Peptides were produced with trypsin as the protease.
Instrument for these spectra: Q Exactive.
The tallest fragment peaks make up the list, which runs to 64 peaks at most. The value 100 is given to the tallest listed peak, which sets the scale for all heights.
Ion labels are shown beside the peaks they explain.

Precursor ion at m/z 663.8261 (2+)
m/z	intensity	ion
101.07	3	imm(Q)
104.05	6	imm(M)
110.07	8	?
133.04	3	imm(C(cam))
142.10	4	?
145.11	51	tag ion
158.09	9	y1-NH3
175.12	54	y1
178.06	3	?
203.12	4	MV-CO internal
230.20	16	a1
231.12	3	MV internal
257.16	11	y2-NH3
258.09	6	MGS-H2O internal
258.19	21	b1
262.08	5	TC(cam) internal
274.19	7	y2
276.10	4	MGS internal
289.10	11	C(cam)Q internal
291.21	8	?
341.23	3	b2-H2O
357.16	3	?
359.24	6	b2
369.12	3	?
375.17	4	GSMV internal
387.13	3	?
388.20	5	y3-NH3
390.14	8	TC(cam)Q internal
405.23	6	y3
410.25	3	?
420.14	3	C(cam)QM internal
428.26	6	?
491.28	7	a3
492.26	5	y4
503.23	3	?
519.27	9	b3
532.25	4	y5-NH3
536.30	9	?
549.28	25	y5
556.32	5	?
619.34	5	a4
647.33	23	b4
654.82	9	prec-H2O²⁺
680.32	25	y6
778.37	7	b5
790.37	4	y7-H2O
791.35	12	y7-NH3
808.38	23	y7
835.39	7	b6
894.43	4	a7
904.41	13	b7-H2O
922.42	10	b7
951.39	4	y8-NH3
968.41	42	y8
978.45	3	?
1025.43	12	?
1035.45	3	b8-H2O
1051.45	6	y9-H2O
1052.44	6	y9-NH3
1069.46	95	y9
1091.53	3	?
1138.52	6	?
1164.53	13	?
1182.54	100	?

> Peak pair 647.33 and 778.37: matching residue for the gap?
Subtraction gives 131.04, which matches the residue mass of methionine (M) (131.04).

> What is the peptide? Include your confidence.
(itraq4)-LTC(cam)QMGSMVR, 0.99

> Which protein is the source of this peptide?
Predicted gene 1096 (Gm1096, A0ABA7IXB7), residues 24 to 33.

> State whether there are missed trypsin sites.
None were missed.

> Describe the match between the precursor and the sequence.
Calc. m/z 663.8261, error 0.0 ppm.

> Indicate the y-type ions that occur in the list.
y1, y2, y3, y4, y5, y6, y7, y8 and y9.